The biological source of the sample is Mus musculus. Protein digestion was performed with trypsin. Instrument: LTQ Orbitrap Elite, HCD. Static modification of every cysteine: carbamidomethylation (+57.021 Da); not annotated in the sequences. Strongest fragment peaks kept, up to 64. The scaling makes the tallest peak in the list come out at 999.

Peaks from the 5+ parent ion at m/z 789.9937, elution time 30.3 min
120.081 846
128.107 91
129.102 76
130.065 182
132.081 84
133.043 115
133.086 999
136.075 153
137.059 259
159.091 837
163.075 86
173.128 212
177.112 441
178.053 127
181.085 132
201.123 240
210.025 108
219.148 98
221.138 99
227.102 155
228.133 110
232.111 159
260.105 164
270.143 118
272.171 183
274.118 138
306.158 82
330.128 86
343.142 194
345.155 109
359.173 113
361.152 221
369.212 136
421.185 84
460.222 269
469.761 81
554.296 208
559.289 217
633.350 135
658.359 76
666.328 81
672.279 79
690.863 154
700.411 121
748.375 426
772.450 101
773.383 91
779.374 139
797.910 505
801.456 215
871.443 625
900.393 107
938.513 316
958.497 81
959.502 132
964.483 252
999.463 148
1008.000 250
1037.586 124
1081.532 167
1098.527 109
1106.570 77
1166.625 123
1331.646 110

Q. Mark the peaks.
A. 272.171 is y2 | 700.411 is y6 | 801.456 is y7 | 938.513 is y8 | 469.761 is y8++ | 1037.586 is y9 | 1166.625 is y10 | 633.350 is y11++ | 690.863 is y12++ | 748.375 is y13++ | 797.910 is y14++ | 871.443 is y15++ | 964.483 is y16++ | 1008.000 is y17++ | 1081.532 is y18++ | 201.123 is b2 | 361.152 is b3 | 460.222 is b4 | 559.289 is b5 | 658.359 is b6 | 773.383 is b7 | 1331.646 is b12 | 666.328 is b12++ | 779.374 is b14++ | 343.142 is b3-H2O | 173.128 is a2 | 227.102 is internal PE | 228.133 is internal VQ | 232.111 is internal CV-CO | 260.105 is internal CV | 274.118 is internal SW | 330.128 is internal VDD | 359.173 is internal CVV | 421.185 is internal FSW | 120.081 is F immonium | 133.043 is C(cam) immonium | 159.091 is W immonium

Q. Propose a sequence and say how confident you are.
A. VTCVVVDISKDDPEVQFSWFVDDVEVHTAQTKPR
Match probability: 99%

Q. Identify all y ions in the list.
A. y2, y6, y7, y8, y9, y10, y11, y12, y13, y14, y15, y16, y17 and y18.

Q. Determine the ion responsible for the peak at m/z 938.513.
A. Ion: y8. m/z: 938.513. Corresponds to the last 8 residues (HTAQTKPR), charge 1+.

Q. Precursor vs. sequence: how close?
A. Taking 789.9924 as the calculated m/z, the error equals +1.7 ppm.

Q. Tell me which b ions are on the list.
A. b2, b3, b4, b5, b6, b7, b12 and b14.